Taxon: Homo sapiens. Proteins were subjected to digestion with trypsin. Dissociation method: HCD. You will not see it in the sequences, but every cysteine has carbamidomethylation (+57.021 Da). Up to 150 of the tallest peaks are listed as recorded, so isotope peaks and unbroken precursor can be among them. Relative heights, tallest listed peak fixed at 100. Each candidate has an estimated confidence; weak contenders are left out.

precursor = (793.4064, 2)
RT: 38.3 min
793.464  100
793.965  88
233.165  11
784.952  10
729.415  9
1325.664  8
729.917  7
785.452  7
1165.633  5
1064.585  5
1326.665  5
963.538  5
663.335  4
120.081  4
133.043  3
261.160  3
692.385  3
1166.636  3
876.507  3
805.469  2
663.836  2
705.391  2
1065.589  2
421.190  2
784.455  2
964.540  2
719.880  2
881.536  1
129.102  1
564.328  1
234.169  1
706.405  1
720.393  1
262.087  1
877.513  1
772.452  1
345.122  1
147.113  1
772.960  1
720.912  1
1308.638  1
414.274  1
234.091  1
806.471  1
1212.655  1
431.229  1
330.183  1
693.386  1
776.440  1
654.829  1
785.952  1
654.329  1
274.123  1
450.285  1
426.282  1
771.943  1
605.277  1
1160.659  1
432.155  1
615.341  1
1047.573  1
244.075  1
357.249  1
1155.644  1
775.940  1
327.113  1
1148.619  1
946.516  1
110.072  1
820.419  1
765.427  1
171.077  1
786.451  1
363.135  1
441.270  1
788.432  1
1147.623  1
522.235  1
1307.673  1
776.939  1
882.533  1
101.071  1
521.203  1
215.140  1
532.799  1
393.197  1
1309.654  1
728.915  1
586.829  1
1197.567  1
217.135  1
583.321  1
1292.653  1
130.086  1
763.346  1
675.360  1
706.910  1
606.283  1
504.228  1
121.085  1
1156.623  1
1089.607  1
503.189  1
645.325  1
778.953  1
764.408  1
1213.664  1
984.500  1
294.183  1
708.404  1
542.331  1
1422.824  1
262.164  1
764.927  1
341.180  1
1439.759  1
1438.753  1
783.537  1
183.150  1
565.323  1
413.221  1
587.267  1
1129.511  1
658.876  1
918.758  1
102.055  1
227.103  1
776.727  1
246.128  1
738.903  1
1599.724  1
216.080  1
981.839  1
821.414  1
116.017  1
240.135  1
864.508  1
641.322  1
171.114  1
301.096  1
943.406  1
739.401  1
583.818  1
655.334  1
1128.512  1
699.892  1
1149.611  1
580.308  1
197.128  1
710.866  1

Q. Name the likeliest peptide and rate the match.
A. FICTTSAIQNRFK
ID confidence: almost certain

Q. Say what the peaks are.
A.
ion	m/z
imm(Q)	101.07
imm(F)	120.08
imm(F) 13C	121.09
y1-H2O	129.10
y1-NH3	130.09
imm(C(cam))	133.04
y1	147.11
a2	233.17
int CT-CO	234.09
a2 13C	234.17
int CT-H2O	244.08
int IC-CO	246.13
b2	261.16
int CT	262.09
b2 13C	262.16
int IC	274.12
y2	294.18
int CTT-H2O	345.12
int CTT	363.14
a3	393.20
b3	421.19
y3	450.29
b4-H2O	504.23
b4	522.24
y9(2+)	532.80
y4	564.33
y10(2+)	583.32
y10(2+) 13C	583.82
b5-H2O	605.28
b5-H2O 13C	606.28
y11-H2O(2+)	654.33
y11-NH3(2+)	654.83
y11-NH3(2+) 13C	655.33
y11(2+)	663.34
y11(2+) 13C	663.84
y5-NH3	675.36
y5	692.39
y5 13C	693.39
y12-H2O(2+)	710.87
y12(2+)	719.88
b7-H2O	763.35
y6	805.47
y6 13C	806.47
y7	876.51
y7 13C	877.51
y8-NH3	946.52
y8	963.54
y8 13C	964.54
y9	1064.59
y9 13C	1065.59
y10-H2O	1147.62
y10-NH3	1148.62
y10	1165.63
y10 13C	1166.64
b11	1292.65
y11-NH3	1308.64
y11	1325.66
y11 13C	1326.67
y12	1438.75
y12 13C	1439.76

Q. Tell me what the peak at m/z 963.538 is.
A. The peak at m/z 963.538 is assigned to y8, which represents the last 8 residues (SAIQNRFK), charge 1+.

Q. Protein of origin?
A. ATP-citrate synthase (ACLY, P53396), residues 18 to 30.

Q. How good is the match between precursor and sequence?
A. Computed m/z 793.4114, giving -6.3 ppm error.